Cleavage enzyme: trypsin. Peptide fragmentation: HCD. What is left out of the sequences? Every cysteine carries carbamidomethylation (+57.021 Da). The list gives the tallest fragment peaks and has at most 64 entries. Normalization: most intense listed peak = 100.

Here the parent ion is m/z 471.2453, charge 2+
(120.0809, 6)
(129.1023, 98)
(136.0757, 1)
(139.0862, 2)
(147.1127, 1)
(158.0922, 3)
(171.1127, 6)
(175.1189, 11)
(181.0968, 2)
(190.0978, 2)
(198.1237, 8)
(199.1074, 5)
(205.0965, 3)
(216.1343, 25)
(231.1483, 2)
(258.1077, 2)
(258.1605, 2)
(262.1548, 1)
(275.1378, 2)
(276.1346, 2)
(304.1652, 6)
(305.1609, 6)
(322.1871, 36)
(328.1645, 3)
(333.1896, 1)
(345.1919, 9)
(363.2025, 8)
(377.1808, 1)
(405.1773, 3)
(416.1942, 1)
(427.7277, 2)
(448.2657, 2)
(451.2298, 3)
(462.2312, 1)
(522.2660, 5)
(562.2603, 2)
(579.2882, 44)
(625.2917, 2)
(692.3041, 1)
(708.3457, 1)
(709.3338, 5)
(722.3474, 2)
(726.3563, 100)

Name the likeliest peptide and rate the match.
SKFGAEFR [very high]

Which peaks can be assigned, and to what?
- 726.3563: y6
- 579.2882: y5
- 322.1871: y2
- 216.1343: b2
- 175.1189: y1
- 345.1919: b3-18
- 363.2025: b3
- 198.1237: b2-18
- 120.0809: imm F
- 305.1609: y2-17
- 709.3338: y6-17
- 199.1074: b2-17
- 522.2660: y4
- 158.0922: y1-17
- 451.2298: y3
- 405.1773: internal FGAE
- 205.0965: internal FG
- 427.7277: y7(2+)
- 562.2603: y5-17
- 276.1346: internal FGA
- 258.1077: internal GAE
- 708.3457: y6-18
- 333.1896: internal KFG

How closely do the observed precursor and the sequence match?
theoretical_mz=471.2456; error=-0.7 ppm.